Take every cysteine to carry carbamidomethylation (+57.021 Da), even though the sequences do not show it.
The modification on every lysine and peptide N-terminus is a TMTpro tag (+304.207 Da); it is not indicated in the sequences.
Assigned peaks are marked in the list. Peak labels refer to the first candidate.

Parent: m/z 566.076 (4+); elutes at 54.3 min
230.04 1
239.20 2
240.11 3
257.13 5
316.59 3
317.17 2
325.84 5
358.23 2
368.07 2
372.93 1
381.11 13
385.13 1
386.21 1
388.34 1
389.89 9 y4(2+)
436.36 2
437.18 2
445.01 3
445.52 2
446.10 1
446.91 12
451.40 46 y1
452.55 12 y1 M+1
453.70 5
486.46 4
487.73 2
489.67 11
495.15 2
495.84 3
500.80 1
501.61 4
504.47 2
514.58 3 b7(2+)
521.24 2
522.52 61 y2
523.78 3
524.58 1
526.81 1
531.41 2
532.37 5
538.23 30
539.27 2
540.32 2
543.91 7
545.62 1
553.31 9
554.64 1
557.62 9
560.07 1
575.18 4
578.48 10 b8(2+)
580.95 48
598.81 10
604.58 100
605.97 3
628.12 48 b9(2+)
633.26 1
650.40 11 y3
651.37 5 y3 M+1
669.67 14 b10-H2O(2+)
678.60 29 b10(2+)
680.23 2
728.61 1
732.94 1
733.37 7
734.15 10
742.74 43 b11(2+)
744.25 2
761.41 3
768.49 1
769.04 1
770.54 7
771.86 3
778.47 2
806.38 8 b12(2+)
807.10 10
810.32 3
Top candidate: GNLTHSLQVTQQQAK, probability 99%
Elemental formula: C85[13C]14H167N25[15N]4O30 | Calculated mass: 2260.2785 Da | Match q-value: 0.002 | From protein: Rootletin (Crocc, Q8CJ40) | Protein positions: 607-621 | Species: Mus musculus | Measured neutral mass: 2260.275 Da

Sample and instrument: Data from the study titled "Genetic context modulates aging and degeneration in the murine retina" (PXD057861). Source species: Mus musculus. Conditions of this sample: material: retina; mixed conditions: nine mouse strains at 4, 12 and 18 months, both sexes, plus pooled carrier channel. Proteins were proteolysed with trypsin. Instrument = Orbitrap Eclipse; fragmentation = CID. MS2 resolution: low (0.5 m/z tolerance).